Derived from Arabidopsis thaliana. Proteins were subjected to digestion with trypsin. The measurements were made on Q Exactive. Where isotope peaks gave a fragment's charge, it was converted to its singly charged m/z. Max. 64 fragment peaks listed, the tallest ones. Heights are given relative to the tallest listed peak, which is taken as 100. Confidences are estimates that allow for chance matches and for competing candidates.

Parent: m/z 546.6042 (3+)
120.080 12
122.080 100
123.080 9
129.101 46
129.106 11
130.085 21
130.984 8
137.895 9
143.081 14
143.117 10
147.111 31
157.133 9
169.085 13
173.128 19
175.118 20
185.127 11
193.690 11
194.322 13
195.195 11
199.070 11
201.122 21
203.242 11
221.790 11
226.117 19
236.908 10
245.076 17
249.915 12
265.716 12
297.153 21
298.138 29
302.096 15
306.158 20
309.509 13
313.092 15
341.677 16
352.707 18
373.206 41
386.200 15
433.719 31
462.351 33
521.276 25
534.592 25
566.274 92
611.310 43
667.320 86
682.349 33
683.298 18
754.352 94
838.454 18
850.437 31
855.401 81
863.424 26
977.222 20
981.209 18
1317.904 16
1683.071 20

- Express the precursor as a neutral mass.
  Multiplying (m/z − 1.00728) by 3 gives a neutral mass of 1636.791 Da.

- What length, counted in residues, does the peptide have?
  16 residues long.

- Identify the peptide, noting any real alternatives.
  KQEPQATTSTSGTSSK (confidence 0.99)

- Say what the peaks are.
  120.080 → b2-H2O++
129.101 → y1-H2O
130.085 → y1-NH3
147.111 → y1
226.117 → internal PQ
297.153 → b5-H2O++
306.158 → b5++
341.677 → b6++
386.200 → b3
433.719 → b8-H2O++
566.274 → y6
611.310 → b5
667.320 → y7
682.349 → b6
754.352 → y8
855.401 → y9